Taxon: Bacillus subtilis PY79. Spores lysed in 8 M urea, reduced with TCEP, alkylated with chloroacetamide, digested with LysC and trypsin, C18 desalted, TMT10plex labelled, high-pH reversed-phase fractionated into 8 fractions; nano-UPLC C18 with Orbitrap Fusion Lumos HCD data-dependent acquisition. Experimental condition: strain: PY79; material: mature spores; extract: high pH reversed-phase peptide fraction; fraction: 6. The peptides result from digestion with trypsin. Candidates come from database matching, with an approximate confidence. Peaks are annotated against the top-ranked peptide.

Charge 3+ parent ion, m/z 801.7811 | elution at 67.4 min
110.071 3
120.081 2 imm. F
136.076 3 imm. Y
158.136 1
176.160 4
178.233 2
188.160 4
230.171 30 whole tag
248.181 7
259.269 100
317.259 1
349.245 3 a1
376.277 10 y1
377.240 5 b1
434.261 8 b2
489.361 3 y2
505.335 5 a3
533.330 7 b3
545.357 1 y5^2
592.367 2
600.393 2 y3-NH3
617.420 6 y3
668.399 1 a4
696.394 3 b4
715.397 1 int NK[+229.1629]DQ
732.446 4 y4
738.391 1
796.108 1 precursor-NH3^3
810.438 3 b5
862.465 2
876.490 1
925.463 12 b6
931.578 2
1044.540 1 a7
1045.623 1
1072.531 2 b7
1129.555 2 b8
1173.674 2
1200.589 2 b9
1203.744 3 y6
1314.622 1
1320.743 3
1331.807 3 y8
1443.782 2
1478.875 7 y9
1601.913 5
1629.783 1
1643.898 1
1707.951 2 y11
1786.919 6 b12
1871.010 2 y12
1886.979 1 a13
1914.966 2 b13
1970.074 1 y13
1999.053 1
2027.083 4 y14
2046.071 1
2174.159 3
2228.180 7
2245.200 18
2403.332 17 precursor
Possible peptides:
* [+229.1629]-FGVYNDFGANK[+229.1629]DQLK[+229.1629]: very high
Chemical formula: C102[13C]12H174N23[15N]3O30
Calculated monoisotopic mass: 2402.3203 Da
Precursor mass error: +0.5 ppm
Intensity explained: 48%
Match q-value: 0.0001
Species: Bacillus subtilis
Precursor neutral mass: 2402.321 Da
Order taken from the database: none